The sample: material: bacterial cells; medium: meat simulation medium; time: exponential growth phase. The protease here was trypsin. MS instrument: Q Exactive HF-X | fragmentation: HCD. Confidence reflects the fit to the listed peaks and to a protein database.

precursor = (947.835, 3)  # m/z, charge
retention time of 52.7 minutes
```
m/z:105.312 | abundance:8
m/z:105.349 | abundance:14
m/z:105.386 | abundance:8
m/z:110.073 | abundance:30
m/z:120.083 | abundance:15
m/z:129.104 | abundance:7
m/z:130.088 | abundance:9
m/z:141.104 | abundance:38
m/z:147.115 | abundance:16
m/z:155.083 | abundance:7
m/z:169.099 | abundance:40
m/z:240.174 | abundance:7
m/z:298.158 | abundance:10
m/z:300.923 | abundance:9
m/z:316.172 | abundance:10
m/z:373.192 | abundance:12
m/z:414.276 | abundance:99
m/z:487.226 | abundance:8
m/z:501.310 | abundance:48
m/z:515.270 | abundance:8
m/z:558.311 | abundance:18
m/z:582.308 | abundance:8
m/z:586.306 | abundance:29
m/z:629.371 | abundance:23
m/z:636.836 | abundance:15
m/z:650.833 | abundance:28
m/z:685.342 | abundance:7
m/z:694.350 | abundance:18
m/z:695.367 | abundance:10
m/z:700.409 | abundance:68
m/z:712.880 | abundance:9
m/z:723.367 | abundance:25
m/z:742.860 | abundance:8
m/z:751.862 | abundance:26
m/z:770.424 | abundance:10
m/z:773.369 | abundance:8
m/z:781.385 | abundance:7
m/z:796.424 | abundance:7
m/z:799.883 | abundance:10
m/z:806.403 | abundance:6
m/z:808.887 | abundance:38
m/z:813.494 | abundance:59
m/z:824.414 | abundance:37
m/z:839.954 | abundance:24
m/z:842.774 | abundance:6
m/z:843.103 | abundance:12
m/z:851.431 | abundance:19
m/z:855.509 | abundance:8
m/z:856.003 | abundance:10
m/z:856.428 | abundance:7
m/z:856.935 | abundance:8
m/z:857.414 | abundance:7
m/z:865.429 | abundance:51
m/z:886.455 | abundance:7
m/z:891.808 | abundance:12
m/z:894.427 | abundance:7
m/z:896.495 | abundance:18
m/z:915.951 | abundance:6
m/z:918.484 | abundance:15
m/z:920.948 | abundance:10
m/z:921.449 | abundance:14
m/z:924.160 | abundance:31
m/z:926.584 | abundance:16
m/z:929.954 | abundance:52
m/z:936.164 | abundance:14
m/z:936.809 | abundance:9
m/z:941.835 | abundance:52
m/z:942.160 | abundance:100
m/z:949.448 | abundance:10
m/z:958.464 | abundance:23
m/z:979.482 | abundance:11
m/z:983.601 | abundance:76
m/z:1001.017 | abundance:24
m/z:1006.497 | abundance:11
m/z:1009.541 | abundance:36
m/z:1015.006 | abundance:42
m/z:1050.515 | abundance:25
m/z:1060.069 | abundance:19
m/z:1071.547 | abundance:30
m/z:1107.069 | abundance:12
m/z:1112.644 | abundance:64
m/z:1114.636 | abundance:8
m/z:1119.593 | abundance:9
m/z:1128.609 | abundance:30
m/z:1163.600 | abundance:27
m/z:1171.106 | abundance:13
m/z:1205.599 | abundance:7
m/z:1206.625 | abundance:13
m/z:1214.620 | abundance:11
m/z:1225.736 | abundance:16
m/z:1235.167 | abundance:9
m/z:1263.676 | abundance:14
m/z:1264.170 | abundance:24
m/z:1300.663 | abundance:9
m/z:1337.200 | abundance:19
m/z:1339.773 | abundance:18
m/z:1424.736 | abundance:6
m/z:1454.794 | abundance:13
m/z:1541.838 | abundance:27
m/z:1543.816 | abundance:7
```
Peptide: APFGGGVHTPELHSDNLEGLIAQSPGIK
Assignment confidence: 99%
Formula: C126H197N35O40 | Calculated mass: 2840.4457 Da | Order not shown by the fragments: G5-V7, P10-E11, P25-I27
Fragment annotation: 110.07 immonium H | 120.08 immonium F | 129.10 y1-18 | 130.09 y1-17 | 141.10 a2 | 147.12 y1 | 155.08 internal PG | 169.10 b2 | 298.16 b3-18 | 316.17 b3 | 373.19 b4 | 414.28 y4 | 501.31 y5 | 515.27 internal PFGGGV | 558.31 a7 | 582.31 b12^2 | 586.31 b7 | 629.37 y6 | 650.83 b13^2 | 685.34 b14-18^2 | 694.35 b14^2 | 695.37 a8 | 700.41 y7 | 723.37 b8 | 742.86 b15-18^2 | 751.86 b15^2 | 796.42 a9 | 799.88 b16-18^2 | 806.40 b9-18 | 808.89 b16^2 | 813.49 y8 | 824.41 b9 | 839.95 y16^2 | 856.43 b17-18^2 | 856.94 b17-18^2 M+1 | 865.43 b17^2 | 891.81 y26^3 | 896.50 y17^2 | 920.95 b18-18^2 | 921.45 b18-18^2 M+1 | 924.16 y27^3 | 926.58 y9 | 929.95 b18^2 | 941.84 precursor-18^3 | 942.16 precursor-17^3 | 958.46 b19^2 | 983.60 y10 | 1006.50 b20-17^2 | 1009.54 y19^2 | 1015.01 b20^2 | 1050.52 b11 | 1060.07 y20^2 | 1071.55 b21^2 | 1107.07 b22^2 | 1112.64 y11 | 1119.59 y21-18^2 | 1128.61 y21^2 | 1163.60 b12 | 1171.11 b23^2 | 1205.60 b24-18^2 | 1214.62 b24^2 | 1225.74 y12 | 1235.17 y24^2 | 1263.68 y25^2 | 1264.17 y25^2 M+1 | 1300.66 b13 | 1337.20 y26^2 | 1339.77 y13 | 1454.79 y14 | 1541.84 y15